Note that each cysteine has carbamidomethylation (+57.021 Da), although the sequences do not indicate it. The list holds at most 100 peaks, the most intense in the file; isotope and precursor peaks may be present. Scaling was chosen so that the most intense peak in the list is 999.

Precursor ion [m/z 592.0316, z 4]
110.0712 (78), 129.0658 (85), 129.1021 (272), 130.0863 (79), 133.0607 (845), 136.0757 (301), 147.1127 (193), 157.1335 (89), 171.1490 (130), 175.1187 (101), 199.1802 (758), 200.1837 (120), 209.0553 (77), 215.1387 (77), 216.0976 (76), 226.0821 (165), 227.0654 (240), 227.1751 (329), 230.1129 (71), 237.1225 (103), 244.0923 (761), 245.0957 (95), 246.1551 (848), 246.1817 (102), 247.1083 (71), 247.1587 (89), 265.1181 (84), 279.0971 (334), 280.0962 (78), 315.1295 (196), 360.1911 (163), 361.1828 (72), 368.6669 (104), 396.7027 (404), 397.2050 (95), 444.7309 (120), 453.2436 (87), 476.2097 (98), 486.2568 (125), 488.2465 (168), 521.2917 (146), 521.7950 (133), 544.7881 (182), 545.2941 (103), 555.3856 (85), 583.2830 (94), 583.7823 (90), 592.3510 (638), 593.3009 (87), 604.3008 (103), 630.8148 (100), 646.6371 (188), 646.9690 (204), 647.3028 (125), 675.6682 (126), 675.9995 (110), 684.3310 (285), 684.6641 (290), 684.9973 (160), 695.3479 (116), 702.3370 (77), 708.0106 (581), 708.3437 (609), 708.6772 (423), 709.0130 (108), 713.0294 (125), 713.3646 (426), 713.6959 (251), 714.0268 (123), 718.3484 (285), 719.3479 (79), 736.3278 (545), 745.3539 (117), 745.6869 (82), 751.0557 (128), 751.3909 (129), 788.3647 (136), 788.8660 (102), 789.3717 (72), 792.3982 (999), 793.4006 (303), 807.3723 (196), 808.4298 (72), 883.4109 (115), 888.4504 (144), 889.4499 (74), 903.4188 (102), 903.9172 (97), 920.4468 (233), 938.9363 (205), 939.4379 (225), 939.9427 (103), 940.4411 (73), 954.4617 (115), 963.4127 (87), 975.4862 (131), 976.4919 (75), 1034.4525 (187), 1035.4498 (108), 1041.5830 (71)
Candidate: DQALNERDYGDLSGLNKDDAR (prob. 0.99)
Mods: none
Mass error: +1.3 ppm
Matched intensity: 39%
Bonds covered: 13 of 20
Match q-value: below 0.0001
Order not shown by the fragments: D1-Q2, N5-Y9, G10-D11, G14-L15
Assignments: Y immonium 136.0757, y(1) 175.1187, a(2) 216.0976, b(2)-H2O 226.0821, b(2)-NH3 227.0654, b(2) 244.0923, b(2) iso1 245.0957, y(2) 246.1551, y(2) iso1 247.1587, b(3) 315.1295, y(3) 361.1828, y(8)²⁺ 444.7309, y(4) 476.2097, y(9)²⁺ 488.2465, y(10)²⁺ 544.7881, y(10)²⁺ iso1 545.2941, y(5) 604.3008, y(12)²⁺ 630.8148, y(17)³⁺ 646.6371, y(17)³⁺ iso1 646.9690, y(17)³⁺ iso2 647.3028, y(18)³⁺ 684.3310, y(18)³⁺ iso1 684.6641, y(18)³⁺ iso2 684.9973, y(19)³⁺ 708.0106, y(19)³⁺ iso1 708.3437, y(19)³⁺ iso2 708.6772, y(19)³⁺ iso3 709.0130, y(6) 718.3484, y(6) iso1 719.3479, y(8) 888.4504, y(8) iso1 889.4499, y(16)-H2O²⁺ 903.4188, y(16)-H2O²⁺ iso1 903.9172, y(9) 975.4862, y(9) iso1 976.4919

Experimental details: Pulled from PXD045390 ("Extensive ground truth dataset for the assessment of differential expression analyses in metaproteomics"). The proteins were cleaved with trypsin. Run on Orbitrap Exploris 480, fragmented with HCD.